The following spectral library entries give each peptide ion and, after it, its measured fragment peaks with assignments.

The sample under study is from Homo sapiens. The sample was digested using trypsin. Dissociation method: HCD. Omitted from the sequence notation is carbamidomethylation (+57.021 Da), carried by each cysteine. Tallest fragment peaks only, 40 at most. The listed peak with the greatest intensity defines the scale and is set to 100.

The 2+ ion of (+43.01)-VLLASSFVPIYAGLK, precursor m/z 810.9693
MZ: 120.08 | rel_int: 9 | id: immonium F
MZ: 129.10 | rel_int: 4 | id: y(1)-H2O
MZ: 143.08 | rel_int: 29 | id: b(1)
MZ: 147.11 | rel_int: 5 | id: y(1)
MZ: 175.12 | rel_int: 5
MZ: 183.15 | rel_int: 5 | id: int PI-CO
MZ: 185.13 | rel_int: 4 | id: int LA
MZ: 197.13 | rel_int: 4 | id: int VP
MZ: 199.18 | rel_int: 8 | id: int LL-CO
MZ: 211.14 | rel_int: 5 | id: int PI
MZ: 213.16 | rel_int: 4
MZ: 227.17 | rel_int: 7 | id: int LL
MZ: 228.17 | rel_int: 5 | id: a(2)
MZ: 256.16 | rel_int: 100 | id: b(2)
MZ: 304.13 | rel_int: 4
MZ: 317.22 | rel_int: 7 | id: y(3)
MZ: 341.25 | rel_int: 6 | id: a(3)
MZ: 369.25 | rel_int: 66 | id: b(3)
MZ: 374.21 | rel_int: 7 | id: int PIY
MZ: 388.25 | rel_int: 11 | id: y(4)
MZ: 440.28 | rel_int: 36 | id: b(4)
MZ: 445.24 | rel_int: 5 | id: int PIYA
MZ: 502.26 | rel_int: 5 | id: int PIYAG
MZ: 509.31 | rel_int: 4 | id: b(5)-H2O
MZ: 527.32 | rel_int: 5 | id: b(5)
MZ: 551.32 | rel_int: 19 | id: y(5)
MZ: 578.33 | rel_int: 7
MZ: 596.34 | rel_int: 4 | id: b(6)-H2O
MZ: 615.35 | rel_int: 5 | id: int PIYAGL
MZ: 696.40 | rel_int: 11
MZ: 696.90 | rel_int: 24
MZ: 761.45 | rel_int: 68 | id: y(7)
MZ: 860.52 | rel_int: 25 | id: y(8)
MZ: 886.55 | rel_int: 4
MZ: 1007.59 | rel_int: 17 | id: y(9)
MZ: 1094.62 | rel_int: 15 | id: y(10)
MZ: 1181.65 | rel_int: 30 | id: y(11)
MZ: 1252.69 | rel_int: 22 | id: y(12)
MZ: 1294.74 | rel_int: 5
MZ: 1295.73 | rel_int: 7
Est. probability: 99%

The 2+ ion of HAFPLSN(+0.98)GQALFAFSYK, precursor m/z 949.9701
MZ: 120.08 | rel_int: 18 | id: immonium F
MZ: 129.10 | rel_int: 16 | id: y(1)-H2O
MZ: 130.09 | rel_int: 7 | id: y(1)-NH3
MZ: 136.08 | rel_int: 13 | id: immonium Y
MZ: 147.11 | rel_int: 12 | id: y(1)
MZ: 175.12 | rel_int: 9
MZ: 181.11 | rel_int: 17 | id: a(2)
MZ: 183.15 | rel_int: 7 | id: int PL-CO
MZ: 209.10 | rel_int: 77 | id: b(2)
MZ: 211.14 | rel_int: 7 | id: int PL
MZ: 310.18 | rel_int: 13 | id: y(2)
MZ: 338.16 | rel_int: 100 | id: b(3)-H2O
MZ: 356.17 | rel_int: 44 | id: b(3)
MZ: 397.21 | rel_int: 14 | id: y(3)
MZ: 512.74 | rel_int: 7 | id: b(10)++
MZ: 544.28 | rel_int: 13 | id: y(4)
MZ: 615.32 | rel_int: 14 | id: y(5)
MZ: 669.32 | rel_int: 6
MZ: 762.38 | rel_int: 15 | id: y(6)
MZ: 768.36 | rel_int: 8 | id: b(7)
MZ: 772.38 | rel_int: 10 | id: y(14)++
MZ: 772.89 | rel_int: 9
MZ: 845.92 | rel_int: 7 | id: y(15)++
MZ: 875.47 | rel_int: 7 | id: y(7)
MZ: 941.46 | rel_int: 7 | id: prec-NH3++
MZ: 946.50 | rel_int: 7 | id: y(8)
MZ: 1024.48 | rel_int: 8 | id: b(10)
MZ: 1131.58 | rel_int: 26 | id: y(10)
MZ: 1137.56 | rel_int: 7 | id: b(11)
MZ: 1246.60 | rel_int: 14 | id: y(11)
MZ: 1256.59 | rel_int: 11
MZ: 1288.68 | rel_int: 6
MZ: 1330.68 | rel_int: 12
MZ: 1331.69 | rel_int: 13
MZ: 1333.64 | rel_int: 19 | id: y(12)
MZ: 1403.66 | rel_int: 9
MZ: 1474.72 | rel_int: 6
MZ: 1543.77 | rel_int: 43 | id: y(14)
MZ: 1690.85 | rel_int: 16 | id: y(15)
MZ: 1691.83 | rel_int: 9
Est. probability: 99%